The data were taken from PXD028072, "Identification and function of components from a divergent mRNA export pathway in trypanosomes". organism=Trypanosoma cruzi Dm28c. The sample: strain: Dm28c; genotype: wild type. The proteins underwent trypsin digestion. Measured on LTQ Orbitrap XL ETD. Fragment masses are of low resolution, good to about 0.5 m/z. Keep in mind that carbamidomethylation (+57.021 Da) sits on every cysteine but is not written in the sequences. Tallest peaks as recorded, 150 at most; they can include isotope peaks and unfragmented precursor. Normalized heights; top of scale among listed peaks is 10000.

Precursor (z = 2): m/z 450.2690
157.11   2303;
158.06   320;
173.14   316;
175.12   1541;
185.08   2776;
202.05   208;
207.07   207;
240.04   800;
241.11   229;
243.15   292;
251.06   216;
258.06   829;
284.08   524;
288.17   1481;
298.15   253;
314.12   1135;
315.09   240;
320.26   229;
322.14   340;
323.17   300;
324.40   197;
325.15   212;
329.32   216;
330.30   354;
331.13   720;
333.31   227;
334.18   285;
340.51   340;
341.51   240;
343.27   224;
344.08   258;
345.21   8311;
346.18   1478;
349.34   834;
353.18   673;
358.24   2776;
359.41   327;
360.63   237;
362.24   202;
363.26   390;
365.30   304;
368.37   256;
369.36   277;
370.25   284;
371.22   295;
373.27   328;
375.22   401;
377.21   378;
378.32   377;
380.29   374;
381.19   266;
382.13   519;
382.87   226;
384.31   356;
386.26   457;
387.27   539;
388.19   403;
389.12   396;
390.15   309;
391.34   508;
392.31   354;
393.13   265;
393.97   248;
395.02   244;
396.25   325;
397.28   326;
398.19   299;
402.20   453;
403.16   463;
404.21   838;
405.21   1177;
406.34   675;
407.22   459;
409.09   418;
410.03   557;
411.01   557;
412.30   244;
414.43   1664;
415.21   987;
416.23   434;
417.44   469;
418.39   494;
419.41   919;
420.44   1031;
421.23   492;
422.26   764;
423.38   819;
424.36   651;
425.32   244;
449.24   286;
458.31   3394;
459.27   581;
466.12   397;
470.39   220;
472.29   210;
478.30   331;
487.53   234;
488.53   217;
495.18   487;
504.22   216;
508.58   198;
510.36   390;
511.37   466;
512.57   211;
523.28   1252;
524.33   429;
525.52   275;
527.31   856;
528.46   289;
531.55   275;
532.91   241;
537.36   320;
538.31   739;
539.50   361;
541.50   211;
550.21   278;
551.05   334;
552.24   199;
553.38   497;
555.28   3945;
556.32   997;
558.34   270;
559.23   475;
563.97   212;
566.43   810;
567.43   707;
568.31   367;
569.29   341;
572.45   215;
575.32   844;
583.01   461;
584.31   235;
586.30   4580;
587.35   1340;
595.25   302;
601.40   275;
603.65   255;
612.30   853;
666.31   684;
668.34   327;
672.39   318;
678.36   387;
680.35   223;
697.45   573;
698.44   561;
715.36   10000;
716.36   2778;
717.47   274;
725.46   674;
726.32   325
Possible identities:
1. ALEQLGLR (confident)
Modifications: none | Formula: C39H70N12O12 | Theoretical neutral mass: 898.5236 Da | Mass error: -0.2 ppm | Matched intensity: 47% | Bond coverage: 6 of 7 | Measured neutral mass: 898.523 Da
Marked peaks:
a2 or y1-18 157.11
y1 175.12
b2 185.08
y2 288.17
b3 314.12
y3 345.21
y6^2 358.24
y4 458.31
y4 iso1 459.27
a5 527.31
b5 555.28
b5 iso1 556.32
y5 586.30
y5 iso1 587.35
b6 612.30
y6 715.36
y6 iso1 716.36